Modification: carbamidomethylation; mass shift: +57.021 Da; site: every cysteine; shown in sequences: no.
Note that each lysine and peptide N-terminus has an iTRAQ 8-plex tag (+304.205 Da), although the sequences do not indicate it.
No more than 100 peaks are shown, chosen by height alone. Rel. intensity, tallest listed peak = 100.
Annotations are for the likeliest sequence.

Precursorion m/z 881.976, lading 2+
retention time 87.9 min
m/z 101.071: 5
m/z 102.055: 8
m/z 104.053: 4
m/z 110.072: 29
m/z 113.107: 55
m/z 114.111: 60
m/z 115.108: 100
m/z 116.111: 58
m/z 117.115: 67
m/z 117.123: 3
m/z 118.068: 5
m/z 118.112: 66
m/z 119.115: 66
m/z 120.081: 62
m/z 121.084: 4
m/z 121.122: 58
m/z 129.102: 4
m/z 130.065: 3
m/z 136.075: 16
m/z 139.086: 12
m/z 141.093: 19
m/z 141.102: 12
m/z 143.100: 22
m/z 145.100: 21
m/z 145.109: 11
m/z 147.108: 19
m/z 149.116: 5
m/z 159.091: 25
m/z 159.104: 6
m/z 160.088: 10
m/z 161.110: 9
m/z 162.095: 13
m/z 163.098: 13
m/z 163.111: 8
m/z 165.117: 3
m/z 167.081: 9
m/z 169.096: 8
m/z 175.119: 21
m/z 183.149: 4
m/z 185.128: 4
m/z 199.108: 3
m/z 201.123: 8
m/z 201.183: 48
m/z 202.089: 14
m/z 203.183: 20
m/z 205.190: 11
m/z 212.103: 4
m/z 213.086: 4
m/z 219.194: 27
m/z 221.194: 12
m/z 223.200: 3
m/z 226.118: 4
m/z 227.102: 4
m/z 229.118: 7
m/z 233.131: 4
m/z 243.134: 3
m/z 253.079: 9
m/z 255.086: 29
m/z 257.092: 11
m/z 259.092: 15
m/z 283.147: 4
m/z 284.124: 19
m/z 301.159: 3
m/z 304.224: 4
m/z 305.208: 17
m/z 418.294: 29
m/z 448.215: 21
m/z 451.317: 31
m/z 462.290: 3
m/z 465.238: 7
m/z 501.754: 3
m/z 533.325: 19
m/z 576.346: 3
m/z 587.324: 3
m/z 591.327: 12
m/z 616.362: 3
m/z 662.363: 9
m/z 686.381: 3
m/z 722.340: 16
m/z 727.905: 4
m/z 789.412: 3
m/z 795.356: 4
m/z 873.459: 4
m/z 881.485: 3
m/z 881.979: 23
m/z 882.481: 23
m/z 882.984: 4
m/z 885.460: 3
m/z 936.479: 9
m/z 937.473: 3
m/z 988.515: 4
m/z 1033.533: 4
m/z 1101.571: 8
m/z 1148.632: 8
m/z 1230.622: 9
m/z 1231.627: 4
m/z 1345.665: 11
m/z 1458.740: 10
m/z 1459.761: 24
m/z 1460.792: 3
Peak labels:
175.119 y1
988.515 y8
1101.571 y9
1230.622 y10
1345.665 y11
418.294 b1
533.325 b2
662.363 b3
1033.533 b6
873.459 prec-NH3^2
881.979 prec^2
102.055 immonium E
113.107 reporter ion
114.111 reporter ion
115.108 reporter ion
116.111 reporter ion
117.115 reporter ion
117.123 reporter ion
118.112 reporter ion
119.115 reporter ion
121.122 reporter ion
882.481 prec^2 M+1
882.984 prec^2 M+2
1231.627 y10 M+1
ID: LDELEELLTNNR [fairly confident]
PTMs: only the fixed ones
Theoretical neutral mass: 1761.9415 Da
Intensity explained: 46%
Backbone bonds with an ion: 6 of 11
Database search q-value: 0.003
Source protein: NADH dehydrogenase [ubiquinone] iron-sulfur protein 2, mitochondrial (NDUFS2, O75306)
Residues: 255-266
Organism: Homo sapiens
Stretches of unproven order: L7-N11

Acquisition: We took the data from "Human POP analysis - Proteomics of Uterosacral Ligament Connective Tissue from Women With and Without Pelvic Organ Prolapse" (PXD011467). The sample derives from Homo sapiens. The sample: material: uterosacral ligament connective tissue. Peptides were produced with trypsin as the protease. Instrument used: Q Exactive.